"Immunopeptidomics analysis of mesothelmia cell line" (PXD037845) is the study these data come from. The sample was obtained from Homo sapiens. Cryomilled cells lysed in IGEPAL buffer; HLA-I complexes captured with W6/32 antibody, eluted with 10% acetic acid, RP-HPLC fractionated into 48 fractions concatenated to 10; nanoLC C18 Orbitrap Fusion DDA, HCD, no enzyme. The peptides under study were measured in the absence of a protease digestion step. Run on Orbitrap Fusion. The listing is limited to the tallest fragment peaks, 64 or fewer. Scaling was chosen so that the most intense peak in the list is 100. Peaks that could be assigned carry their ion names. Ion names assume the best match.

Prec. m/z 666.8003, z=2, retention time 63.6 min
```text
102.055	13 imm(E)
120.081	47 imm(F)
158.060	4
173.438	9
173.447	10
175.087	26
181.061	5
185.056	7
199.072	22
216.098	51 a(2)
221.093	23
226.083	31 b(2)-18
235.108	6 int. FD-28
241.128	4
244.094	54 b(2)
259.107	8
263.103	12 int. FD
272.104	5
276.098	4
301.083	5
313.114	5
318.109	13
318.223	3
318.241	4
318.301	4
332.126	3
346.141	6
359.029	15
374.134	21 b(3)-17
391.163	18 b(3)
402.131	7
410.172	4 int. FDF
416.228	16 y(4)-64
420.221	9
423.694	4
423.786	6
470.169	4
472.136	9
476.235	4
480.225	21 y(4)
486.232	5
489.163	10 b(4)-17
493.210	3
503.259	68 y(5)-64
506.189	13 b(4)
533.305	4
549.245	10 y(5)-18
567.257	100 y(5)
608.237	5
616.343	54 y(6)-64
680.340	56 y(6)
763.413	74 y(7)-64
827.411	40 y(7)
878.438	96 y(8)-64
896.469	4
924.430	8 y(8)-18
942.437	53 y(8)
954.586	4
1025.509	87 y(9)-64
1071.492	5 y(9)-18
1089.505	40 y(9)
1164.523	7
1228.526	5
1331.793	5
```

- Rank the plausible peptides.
  NEFDFISGTRM(ox)
Estimated confidence: 0.99

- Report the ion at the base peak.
  The peak at m/z 567.257 comes from y(5), that is, the last 5 residues (SGTRM), charge 1+.